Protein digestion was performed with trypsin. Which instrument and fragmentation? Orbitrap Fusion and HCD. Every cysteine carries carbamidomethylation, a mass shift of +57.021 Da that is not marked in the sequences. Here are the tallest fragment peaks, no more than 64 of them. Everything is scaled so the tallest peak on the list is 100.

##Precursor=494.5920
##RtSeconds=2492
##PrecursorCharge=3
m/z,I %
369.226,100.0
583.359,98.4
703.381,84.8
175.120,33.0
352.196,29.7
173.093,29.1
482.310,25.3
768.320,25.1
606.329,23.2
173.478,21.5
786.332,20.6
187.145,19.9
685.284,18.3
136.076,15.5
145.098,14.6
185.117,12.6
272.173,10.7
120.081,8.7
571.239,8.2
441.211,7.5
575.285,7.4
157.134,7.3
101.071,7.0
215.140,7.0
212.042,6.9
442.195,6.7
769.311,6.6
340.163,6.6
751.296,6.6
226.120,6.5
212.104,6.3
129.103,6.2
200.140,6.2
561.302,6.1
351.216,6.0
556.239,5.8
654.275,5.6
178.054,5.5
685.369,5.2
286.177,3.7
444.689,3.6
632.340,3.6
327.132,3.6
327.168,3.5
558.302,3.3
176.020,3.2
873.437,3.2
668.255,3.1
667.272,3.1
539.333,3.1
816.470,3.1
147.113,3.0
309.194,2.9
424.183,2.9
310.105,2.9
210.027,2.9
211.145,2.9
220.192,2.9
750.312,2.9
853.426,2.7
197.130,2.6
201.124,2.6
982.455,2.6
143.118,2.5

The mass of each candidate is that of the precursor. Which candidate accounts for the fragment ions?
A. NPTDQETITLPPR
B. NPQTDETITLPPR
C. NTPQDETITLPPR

Choice B (NPQTDETITLPPR). How many b and y ions does each candidate match? 10 for A, 12 for B and 10 for C.

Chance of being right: 99%
Assignments: 369.226 -> y3; 583.359 -> y5; 175.120 -> y1; 352.196 -> y3-NH3; 482.310 -> y4; 768.320 -> b7-H2O; 786.332 -> b7; 187.145 -> internal-TI-CO; 685.284 -> b6; 185.117 -> y3 2+; 272.173 -> y2; 571.239 -> internal-PQTDE; 441.211 -> b4; 101.071 -> immonium Q; 215.140 -> internal-TI; 442.195 -> internal-PQTD; 340.163 -> b3; 226.120 -> internal-PQ; 212.104 -> b2; 351.216 -> y3-H2O; 556.239 -> b5; 327.168 -> internal-PQT; 668.255 -> b6-NH3; 667.272 -> b6-H2O; 424.183 -> b4-NH3; 211.145 -> internal-LP; 197.130 -> internal-TI-H2O; 982.455 -> b9-H2O